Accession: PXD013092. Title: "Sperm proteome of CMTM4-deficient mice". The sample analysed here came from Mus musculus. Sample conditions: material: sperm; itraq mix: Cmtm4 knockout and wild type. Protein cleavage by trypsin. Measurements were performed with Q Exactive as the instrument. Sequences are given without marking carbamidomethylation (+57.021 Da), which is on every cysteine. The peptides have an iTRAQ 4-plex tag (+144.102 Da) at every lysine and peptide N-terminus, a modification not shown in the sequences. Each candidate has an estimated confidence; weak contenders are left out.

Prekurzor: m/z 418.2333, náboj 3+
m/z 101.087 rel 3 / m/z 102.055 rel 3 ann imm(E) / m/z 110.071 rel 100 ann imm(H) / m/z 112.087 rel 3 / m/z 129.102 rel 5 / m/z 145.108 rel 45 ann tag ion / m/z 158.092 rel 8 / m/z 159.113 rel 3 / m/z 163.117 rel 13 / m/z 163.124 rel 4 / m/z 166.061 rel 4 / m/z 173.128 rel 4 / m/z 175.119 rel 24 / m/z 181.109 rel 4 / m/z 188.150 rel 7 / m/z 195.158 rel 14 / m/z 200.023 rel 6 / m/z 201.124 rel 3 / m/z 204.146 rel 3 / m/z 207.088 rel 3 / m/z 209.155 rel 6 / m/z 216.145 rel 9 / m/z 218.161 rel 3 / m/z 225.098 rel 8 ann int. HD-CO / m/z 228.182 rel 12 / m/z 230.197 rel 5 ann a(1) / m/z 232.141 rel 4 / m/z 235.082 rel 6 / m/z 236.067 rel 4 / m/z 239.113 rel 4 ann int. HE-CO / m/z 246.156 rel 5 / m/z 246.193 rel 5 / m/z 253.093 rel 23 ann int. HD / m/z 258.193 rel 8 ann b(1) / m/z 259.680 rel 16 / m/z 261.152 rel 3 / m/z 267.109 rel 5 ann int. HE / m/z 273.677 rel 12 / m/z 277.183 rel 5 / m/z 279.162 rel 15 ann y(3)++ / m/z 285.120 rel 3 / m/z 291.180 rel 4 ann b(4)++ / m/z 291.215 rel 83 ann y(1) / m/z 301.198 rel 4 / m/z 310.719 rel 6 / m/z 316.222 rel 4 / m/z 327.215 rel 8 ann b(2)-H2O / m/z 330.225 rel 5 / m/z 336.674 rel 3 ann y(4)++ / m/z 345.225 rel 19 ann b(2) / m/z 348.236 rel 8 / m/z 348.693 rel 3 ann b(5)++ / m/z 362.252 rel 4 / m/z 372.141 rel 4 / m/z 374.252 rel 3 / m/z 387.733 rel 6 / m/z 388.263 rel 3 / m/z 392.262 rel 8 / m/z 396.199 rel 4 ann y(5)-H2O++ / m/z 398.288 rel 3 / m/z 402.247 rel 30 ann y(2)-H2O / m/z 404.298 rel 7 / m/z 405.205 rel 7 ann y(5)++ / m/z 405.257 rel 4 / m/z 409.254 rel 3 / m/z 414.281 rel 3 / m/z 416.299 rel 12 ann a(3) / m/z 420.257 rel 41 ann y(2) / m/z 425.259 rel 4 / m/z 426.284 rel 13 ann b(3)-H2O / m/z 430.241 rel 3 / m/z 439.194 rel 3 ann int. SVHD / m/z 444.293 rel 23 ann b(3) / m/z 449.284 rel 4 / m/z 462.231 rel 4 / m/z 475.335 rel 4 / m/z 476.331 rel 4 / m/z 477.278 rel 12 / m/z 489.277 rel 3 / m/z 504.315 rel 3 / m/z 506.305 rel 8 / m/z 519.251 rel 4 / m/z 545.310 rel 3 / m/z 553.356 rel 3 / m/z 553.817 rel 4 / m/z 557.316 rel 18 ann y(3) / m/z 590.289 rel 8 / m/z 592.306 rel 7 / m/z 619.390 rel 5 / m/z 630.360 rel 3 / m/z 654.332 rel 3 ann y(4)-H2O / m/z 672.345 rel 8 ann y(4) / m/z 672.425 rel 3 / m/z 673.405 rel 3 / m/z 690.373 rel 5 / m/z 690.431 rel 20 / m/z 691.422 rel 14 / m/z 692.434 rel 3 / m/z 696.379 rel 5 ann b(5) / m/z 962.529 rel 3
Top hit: ISVHDHEK
ID confidence: confident
Mods: only the fixed ones | Chemical formula: C49[13C]6H89N15[15N]2O16 | Mass error: -2.7 ppm | Protein match: Golgi-associated RAB2B interactor protein 3 (Garin3, Q5STT6) | Organism: Mus musculus | Observed mass: 1251.678 Da